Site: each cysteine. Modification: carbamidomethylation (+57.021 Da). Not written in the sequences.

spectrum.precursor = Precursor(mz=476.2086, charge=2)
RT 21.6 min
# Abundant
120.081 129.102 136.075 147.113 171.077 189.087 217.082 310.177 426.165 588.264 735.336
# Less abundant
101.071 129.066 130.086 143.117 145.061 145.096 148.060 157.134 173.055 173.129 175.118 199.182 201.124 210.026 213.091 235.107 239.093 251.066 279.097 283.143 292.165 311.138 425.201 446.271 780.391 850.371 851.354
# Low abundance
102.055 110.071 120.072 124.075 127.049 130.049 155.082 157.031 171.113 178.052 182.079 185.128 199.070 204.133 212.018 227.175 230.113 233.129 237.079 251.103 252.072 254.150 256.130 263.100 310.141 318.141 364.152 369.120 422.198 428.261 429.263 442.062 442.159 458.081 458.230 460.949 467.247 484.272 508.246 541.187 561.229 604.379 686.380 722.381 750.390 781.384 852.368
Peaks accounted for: [(147.11, "y1"), (310.18, "y2"), (425.20, "y3"), (588.26, "y4"), (735.34, "y5"), (850.37, "y6"), (217.08, "b2"), (364.15, "b3"), (129.10, "y1-18"), (130.09, "y1-17"), (292.17, "y2-18"), (199.07, "b2-18"), (189.09, "a2"), (251.10, "internal-YD-28"), (279.10, "internal-YD"), (283.14, "internal-FY-28"), (311.14, "internal-FY"), (426.17, "internal-DFY"), (442.16, "internal-YDY"), (120.08, "Imm-F"), (136.08, "Imm-Y")]
Proposed peptide: TDFYDYK
ID confidence: 0.99
Elemental formula: C45H58N8O15 | Backbone bonds with an ion: 6 of 6 | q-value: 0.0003 | Stretches of unproven order: none

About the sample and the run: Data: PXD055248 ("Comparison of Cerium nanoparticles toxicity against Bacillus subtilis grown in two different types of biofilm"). The biological source of the sample is Bacillus subtilis. Cell pellets lysed in urea/CTAB buffer, proteins embedded in photopolymerised polyacrylamide plugs, reduced, alkylated, in-gel trypsin digestion; nanoLC C18 (nanoACQUITY) coupled to Q Exactive Plus, positive mode, top-10 data-dependent HCD. Recorded for this sample: strain: NCIB3610. Digest: trypsin.